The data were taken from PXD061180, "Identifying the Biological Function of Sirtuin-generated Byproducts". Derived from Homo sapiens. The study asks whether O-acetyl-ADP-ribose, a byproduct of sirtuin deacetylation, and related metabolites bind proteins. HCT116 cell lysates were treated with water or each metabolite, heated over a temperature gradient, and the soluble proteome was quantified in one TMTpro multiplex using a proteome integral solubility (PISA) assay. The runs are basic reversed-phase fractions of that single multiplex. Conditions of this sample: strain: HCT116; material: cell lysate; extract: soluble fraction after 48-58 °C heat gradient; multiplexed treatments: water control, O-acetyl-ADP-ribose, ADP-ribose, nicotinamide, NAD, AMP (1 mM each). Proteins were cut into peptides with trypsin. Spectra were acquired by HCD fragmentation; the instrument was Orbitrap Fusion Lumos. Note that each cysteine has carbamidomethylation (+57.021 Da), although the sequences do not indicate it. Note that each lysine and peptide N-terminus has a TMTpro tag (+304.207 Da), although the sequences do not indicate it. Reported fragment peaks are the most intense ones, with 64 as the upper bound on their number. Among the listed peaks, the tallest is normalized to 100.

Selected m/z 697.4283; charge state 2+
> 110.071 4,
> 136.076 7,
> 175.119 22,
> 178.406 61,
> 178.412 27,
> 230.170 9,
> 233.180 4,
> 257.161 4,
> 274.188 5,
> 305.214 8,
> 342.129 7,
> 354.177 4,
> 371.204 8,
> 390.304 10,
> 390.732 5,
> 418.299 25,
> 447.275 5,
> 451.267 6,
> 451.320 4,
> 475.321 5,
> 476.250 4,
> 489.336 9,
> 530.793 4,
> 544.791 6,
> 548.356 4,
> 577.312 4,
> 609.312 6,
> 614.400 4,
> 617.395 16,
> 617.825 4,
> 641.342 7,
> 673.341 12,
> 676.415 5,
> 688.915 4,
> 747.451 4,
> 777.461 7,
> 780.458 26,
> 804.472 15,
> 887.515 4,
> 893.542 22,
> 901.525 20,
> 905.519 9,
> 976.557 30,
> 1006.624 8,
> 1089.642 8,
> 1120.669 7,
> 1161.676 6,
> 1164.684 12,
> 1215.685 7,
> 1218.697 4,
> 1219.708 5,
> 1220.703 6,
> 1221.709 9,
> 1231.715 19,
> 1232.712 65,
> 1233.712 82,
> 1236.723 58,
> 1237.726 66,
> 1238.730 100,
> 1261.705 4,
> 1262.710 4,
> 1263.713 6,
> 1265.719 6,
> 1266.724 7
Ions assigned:
136.076  Imm-Y
175.119  y1
257.161  y2-NH3
274.188  y2
305.214  whole tag
371.204  y3-NH3
390.304  a1
418.299  b1
476.250  int AQYL
489.336  b2
614.400  y5
617.395  b3
688.915  parent-NH3^2
777.461  y6
780.458  b4
893.542  b5
905.519  y7
976.557  y8
1006.624  b6
1120.669  b7
Sequence: LAQYLINVR
Chance of being right: 99%
Modifications: only the fixed ones; Chemical formula: C58[13C]7H109N15[15N]2O16; Calculated monoisotopic mass: 1392.8414 Da; Bond coverage: 8 of 8; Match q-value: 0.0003; From protein: Poly(rC)-binding protein 2 (PCBP2, Q15366); Residues: 346-354; Protein's organism: Homo sapiens; Measured neutral mass: 1392.842 Da; Termini: one end was not made by the enzyme; Residues the ladder does not order: none